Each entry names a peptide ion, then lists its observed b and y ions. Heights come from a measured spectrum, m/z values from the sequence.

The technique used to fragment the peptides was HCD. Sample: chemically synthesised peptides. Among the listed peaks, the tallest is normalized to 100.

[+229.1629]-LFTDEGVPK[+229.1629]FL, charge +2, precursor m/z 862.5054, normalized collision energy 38
343.254 42 b1
490.323 18 b2
591.370 6 b3
636.428 4 y3
706.397 31 b4
723.424 20 b9^2+
733.481 100 y4
796.958 8 b10^2+
832.549 4 y5
835.440 13 b5
889.571 9 y6
892.461 34 b6
991.530 31 b7
1018.613 9 y7
1133.640 4 y8
1234.688 5 y9
1381.756 5 y10

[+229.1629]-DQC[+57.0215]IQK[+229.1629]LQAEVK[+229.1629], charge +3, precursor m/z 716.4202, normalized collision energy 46
345.197 96 b1
376.276 60 y1
473.256 51 b2
475.344 40 y2
604.387 18 y3
616.347 22 b6^2+
633.286 100 b3
672.889 12 b7^2+
675.424 35 y4
736.918 16 b8^2+
746.370 51 b4
803.482 24 y5
874.429 62 b5
916.567 17 y6

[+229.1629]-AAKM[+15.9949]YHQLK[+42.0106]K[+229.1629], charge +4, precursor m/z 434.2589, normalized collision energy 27
250.673 7 b3^2+
273.694 12 y2^2+
324.191 4 b4^2+
330.236 3 y3^2+
359.190 8 b7^3+
372.244 3 b2
376.276 100 y1
394.266 4 y4^2+
412.232 10 y7^3+
462.795 17 y5^2+
474.252 11 b6^2+
500.339 18 b3
538.281 21 b7^2+
544.327 29 y6^2+
546.381 31 y2
594.823 24 b8^2+
617.844 50 y7^2+
659.465 8 y3
787.524 6 y4

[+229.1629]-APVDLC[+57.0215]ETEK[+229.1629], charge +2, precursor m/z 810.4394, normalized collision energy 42
301.207 100 b1
376.276 48 y1
398.260 14 b2
497.328 9 b3
505.318 16 y2
606.366 21 y3
612.355 48 b4
725.440 4 b5
735.409 9 y4
885.470 3 b6
895.439 10 y5
1008.523 8 y6
1014.513 3 b7
1115.560 1 b8
1123.550 5 y7
1222.619 1 y8
1319.671 4 y9